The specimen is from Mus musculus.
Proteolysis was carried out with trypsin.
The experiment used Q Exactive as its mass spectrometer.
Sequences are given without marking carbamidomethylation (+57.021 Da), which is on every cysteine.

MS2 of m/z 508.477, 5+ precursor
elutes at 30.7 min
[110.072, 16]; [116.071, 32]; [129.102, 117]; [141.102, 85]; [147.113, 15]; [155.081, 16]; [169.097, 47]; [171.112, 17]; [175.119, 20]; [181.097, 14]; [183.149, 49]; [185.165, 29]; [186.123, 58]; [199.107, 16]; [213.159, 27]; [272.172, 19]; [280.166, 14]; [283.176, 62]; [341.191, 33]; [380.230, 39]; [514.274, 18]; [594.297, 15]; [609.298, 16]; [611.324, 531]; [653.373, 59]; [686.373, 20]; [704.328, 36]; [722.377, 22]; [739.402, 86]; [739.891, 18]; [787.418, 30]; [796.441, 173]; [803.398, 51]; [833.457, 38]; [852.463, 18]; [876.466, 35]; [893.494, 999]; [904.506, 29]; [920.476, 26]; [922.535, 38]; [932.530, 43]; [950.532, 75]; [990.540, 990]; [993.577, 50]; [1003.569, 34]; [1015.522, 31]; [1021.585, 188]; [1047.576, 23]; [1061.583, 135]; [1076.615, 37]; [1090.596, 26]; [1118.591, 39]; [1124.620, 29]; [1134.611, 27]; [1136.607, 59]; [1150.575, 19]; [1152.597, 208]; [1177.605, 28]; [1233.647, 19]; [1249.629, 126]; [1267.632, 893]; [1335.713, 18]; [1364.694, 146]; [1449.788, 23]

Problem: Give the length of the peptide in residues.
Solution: It has 24 residues.

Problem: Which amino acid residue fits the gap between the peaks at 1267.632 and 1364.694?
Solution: The spacing of 97.062 matches proline (P), whose residue mass is 97.053.

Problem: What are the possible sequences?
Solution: PSRPSKPTVAMDPIAPPGKPQNPR (confidence 0.98)

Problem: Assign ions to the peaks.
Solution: 175.119 y1 +R | 272.172 y2 +P | 514.274 y4 +QN | 611.324 y5 +P | 796.441 y7 +GK | 893.494 y8 +P | 990.540 y9 +P | 1061.583 y10 +A | 341.191 b3 +PSR | 653.373 b6 +PSK | 950.532 b9 +PTV | 1021.585 b10 +A | 1267.632 b12 +MD | 1364.694 b13 +P | 739.402 b14++ +I | 594.297 y5-NH3 | 876.466 y8-NH3 | 1090.596 y21-H2O++ | 833.457 b8-H2O | 932.530 b9-H2O | 1003.569 b10-H2O | 1134.611 b11-H2O | 1249.629 b12-H2O | 993.577 a10 | 141.102 int. AP-CO | 155.081 int. PG | 169.097 int. AP | 171.112 int. VA | 181.097 int. PT-H2O | 186.123 int. GK | 199.107 int. PT | 283.176 int. PGK | 380.230 int. PPGK

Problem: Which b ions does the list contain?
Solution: b3, b6, b9, b10, b12, b13 and b14.